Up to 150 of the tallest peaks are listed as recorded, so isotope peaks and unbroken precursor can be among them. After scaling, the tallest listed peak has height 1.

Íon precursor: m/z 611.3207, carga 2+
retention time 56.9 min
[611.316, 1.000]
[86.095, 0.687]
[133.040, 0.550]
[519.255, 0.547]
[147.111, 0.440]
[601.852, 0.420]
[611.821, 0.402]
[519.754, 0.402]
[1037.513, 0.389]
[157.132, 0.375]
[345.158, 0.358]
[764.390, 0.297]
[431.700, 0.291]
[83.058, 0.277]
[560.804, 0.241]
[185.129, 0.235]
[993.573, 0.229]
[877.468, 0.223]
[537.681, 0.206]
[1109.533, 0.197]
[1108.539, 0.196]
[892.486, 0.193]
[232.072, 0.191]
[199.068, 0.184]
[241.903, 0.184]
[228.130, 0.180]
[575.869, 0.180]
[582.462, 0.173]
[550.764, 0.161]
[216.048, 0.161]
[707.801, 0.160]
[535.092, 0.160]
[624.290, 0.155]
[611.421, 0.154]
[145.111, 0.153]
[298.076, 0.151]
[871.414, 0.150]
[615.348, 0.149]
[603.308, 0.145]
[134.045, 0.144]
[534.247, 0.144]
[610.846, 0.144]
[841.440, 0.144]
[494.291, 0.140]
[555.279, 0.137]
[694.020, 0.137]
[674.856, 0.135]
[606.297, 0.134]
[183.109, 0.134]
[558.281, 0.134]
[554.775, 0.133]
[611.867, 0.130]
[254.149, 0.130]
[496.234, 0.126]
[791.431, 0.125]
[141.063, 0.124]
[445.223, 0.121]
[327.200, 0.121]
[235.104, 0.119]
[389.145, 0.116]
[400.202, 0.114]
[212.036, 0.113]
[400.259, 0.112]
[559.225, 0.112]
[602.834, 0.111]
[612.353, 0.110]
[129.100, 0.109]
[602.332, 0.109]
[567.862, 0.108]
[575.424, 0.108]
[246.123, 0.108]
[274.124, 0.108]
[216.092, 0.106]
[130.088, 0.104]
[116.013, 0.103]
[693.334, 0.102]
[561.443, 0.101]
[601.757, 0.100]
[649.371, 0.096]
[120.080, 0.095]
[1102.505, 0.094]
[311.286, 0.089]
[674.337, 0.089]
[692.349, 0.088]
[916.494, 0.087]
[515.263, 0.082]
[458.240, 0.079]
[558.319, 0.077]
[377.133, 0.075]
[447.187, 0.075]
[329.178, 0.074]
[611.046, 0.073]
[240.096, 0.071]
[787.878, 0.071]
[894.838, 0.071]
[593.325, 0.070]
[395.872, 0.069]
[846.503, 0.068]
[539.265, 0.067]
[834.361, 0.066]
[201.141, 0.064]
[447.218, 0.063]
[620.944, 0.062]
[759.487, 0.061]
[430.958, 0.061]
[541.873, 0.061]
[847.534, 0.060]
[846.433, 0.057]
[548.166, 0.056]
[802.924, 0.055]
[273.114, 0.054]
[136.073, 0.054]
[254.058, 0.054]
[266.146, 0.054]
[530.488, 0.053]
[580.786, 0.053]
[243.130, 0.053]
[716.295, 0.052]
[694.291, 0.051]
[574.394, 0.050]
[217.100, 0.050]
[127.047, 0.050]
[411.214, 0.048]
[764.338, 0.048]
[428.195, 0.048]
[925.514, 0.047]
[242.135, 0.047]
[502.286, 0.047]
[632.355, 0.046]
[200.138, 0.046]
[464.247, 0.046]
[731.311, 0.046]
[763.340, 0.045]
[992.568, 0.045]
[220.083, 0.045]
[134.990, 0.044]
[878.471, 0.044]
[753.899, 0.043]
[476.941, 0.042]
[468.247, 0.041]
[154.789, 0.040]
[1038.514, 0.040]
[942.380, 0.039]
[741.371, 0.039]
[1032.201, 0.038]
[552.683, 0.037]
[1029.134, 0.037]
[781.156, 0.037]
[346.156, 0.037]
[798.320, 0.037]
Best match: IAC[Carbamidomethyl]IDFNLQK [0.99]
Elemental formula: C54H88N14O16S | Calculated monoisotopic mass: 1220.6223 Da | Precursor error: +3.7 ppm | Intensity explained: 34% | Bond coverage: 7 of 9 | Observed mass: 1220.627 Da | Order taken from the database: N7-Q9
Assignments:
mz,ion
86.095,immonium L/I
120.080,immonium F
130.088,y1-NH3
147.111,y1
157.132,a2
185.129,b2
345.158,b3
389.145,int. C[Carbamidomethyl]ID
458.240,b4
502.286,y4
519.255,y8 2+
519.754,y8 2+ iso1
554.775,y9 2+
555.279,y9 2+ iso1
611.316,p 2+
611.821,p 2+ iso1
649.371,y5
764.390,y6
877.468,y7
878.471,y7 iso1
1037.513,y8
1038.514,y8 iso1
1108.539,y9
1109.533,y9 iso1

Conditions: The sample comes from Morus alba. The sample: material: suspension culture cells; extract: total protein, phenol extraction, tryptic digest; treatment: control (unelicited); time: 24 h. Enzyme: trypsin. Spectra from 6550 iFunnel Q-TOF LC/MS, fragmentation method CID.